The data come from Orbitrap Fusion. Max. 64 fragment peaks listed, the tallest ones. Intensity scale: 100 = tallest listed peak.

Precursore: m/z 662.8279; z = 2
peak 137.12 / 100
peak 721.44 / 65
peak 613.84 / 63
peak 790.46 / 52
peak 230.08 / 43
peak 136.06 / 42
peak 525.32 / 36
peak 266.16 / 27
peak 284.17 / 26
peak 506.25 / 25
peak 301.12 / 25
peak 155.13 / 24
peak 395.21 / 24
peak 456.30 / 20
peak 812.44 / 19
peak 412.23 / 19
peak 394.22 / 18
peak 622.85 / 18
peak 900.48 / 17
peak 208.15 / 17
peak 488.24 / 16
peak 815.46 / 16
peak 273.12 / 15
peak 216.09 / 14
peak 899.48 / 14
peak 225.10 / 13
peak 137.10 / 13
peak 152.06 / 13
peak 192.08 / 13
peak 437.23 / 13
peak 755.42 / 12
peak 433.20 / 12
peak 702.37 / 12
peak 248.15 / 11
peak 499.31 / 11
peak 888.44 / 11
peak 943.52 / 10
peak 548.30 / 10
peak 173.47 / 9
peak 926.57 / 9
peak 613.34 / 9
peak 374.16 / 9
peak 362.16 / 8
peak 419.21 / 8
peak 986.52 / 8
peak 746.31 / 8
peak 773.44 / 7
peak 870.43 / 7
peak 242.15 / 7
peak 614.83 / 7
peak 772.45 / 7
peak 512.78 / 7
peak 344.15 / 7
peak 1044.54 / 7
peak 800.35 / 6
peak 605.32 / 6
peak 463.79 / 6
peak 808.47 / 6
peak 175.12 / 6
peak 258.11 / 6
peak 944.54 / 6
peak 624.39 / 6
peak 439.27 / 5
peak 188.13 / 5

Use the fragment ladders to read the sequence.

Precursor (2+) at m/z 662.8279: neutral mass 1323.641 Da.

For the y series, read from the C-terminus and start from water plus a proton (19.018):
y1 155.13: +136.11 = K(+8.01)
y2 284.17: +129.04 = E
y3 412.23: +128.06 = Q
y4 525.32: +113.09 = L/I
y5 624.39: +99.07 = V
y6 721.44: +97.05 = P
y7 888.44: +167.00 = S(+79.97)
Intact peptide (MH+) less the final y ion: 436.21 = a stretch of undetermined residues

b ladder (N-terminus first), start = proton (1.007):
b ion 230.08: +229.07 = a mass that would fit D + N
b ion 301.12: +71.04 = A
b ion 437.23: +136.11 = K(+8.01)
b ion 800.35: +363.12 = a stretch of undetermined residues

Putting the steps together: [gap 229.07]AK[+8.0142]S[+79.9663]PVLQEK[+8.0142]. This is not a full sequence. Read L as L or I.

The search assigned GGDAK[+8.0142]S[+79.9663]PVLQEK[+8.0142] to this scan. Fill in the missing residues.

229.07 Da is GGD, whose residues add up to 229.070.
Total: 1323.641 Da calculated, 1323.641 Da from the precursor.

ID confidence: 99%
Identified fragments: {"y1": 155.13, "y2": 284.17, "y3": 412.23, "y4": 525.32, "y5": 624.39, "y6": 721.44, "y7": 888.44, "y8++": 512.78, "y9++": 548.30, "b3": 230.08, "b4": 301.12, "b5": 437.23, "b8": 800.35, "y1-H2O": 137.12, "y2-H2O": 266.16, "y3-H2O": 394.22, "y3-NH3": 395.21, "y7-H3PO4": 790.46, "y7-H2O": 870.43, "y8-H3PO4": 926.57, "y8-H3PO4++": 463.79, "y9-H3PO4++": 499.31, "b5-H2O": 419.21, "b6-H3PO4": 506.25, "b8-H3PO4": 702.37, "b9-H3PO4": 815.46, "b10-H3PO4": 943.52, "a4": 273.12, "p-H3PO4++": 613.84, "AK[+8.0142] internal": 208.15, "LQ internal": 242.15, "QE internal": 258.11, "b10-H3PO4 isotope": 944.54}